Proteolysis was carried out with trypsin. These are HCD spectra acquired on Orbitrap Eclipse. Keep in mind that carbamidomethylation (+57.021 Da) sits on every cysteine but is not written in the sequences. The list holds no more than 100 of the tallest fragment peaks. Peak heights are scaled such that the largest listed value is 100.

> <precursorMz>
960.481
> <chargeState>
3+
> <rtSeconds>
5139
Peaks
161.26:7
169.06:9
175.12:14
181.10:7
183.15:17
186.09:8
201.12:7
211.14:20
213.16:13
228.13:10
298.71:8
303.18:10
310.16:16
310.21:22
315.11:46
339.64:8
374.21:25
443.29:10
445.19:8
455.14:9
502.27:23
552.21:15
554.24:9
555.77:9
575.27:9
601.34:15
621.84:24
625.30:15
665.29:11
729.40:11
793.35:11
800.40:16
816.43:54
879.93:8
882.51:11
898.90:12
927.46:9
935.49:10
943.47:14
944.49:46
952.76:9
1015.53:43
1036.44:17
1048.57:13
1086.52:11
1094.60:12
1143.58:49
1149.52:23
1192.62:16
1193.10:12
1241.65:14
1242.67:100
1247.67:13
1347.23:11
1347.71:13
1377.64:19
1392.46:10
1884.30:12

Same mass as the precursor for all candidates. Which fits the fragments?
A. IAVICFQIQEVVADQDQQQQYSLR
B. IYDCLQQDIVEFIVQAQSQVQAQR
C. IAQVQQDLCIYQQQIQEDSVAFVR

Which one? B, IYDCLQQDIVEFIVQAQSQVQAQR. Number of matched b and y ions: 1 for A, 15 for B and 1 for C.

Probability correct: 99%
Fragment annotation: 175.12 -> y1 | 213.16 -> internal IV | 228.13 -> internal VQ | 303.18 -> y2 | 374.21 -> y3 | 502.27 -> y4 | 552.21 -> b4 | 601.34 -> y5 | 665.29 -> b5 | 729.40 -> y6 | 816.43 -> y7 | 927.46 -> y8-NH3 | 944.49 -> y8 | 1015.53 -> y9 | 1036.44 -> b8 | 1143.58 -> y10 | 1149.52 -> b9 | 1377.64 -> b11